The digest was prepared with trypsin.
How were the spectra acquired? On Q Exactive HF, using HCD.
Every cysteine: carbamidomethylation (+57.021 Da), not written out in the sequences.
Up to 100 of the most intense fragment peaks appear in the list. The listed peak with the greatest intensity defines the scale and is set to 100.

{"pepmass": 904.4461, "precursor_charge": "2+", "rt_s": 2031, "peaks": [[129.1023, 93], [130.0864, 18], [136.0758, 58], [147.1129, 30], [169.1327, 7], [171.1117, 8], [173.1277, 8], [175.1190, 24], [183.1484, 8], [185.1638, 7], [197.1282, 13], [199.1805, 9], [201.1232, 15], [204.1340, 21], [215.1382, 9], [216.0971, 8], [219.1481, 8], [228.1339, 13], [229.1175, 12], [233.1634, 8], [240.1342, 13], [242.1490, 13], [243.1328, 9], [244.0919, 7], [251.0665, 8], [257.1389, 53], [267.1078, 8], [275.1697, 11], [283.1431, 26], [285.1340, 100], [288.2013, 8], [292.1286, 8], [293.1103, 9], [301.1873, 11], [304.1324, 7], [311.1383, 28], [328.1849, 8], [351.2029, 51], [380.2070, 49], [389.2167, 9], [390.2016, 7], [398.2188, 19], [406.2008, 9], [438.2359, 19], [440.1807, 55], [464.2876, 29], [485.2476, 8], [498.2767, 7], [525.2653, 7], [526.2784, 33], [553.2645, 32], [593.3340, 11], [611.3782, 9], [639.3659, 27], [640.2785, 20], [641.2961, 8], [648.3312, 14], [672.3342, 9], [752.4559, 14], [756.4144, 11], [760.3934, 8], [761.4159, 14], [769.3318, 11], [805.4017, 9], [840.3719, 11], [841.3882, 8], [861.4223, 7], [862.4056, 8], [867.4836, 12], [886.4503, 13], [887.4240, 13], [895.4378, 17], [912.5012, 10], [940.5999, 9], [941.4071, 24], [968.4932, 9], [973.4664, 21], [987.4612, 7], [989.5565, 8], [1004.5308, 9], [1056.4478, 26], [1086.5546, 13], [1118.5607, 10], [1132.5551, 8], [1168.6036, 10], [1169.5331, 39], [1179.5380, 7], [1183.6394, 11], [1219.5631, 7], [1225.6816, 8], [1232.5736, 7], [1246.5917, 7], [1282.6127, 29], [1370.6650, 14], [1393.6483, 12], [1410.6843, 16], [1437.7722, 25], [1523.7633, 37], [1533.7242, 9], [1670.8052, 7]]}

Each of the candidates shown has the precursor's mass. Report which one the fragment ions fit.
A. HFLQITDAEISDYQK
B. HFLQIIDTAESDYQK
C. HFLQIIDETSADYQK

B, which is HFLQIIDTAESDYQK.

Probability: 0.99
Fragment ions: y1-H2O (129.1023); y1-NH3 (130.0864); immonium Y (136.0758); y1 (147.1129); int ID-CO (201.1232); int ID (229.1175); int LQ (242.1490); a2 (257.1389); y2 (275.1697); b2 (285.1340); int YQ (292.1286); b3-H2O (380.2070); int FLQ (389.2167); b3 (398.2188); y3 (438.2359); b4 (526.2784); y4 (553.2645); b5 (639.3659); b6 (752.4559); y6 (769.3318); y7 (840.3719); b7 (867.4836); precursor-H2O(2+) (895.4378); y8 (941.4071); y9 (1056.4478); b10 (1168.6036); y10 (1169.5331); y11 (1282.6127); b12 (1370.6650); y12-NH3 (1393.6483); y12 (1410.6843); y13 (1523.7633); b13 (1533.7242); y14 (1670.8052)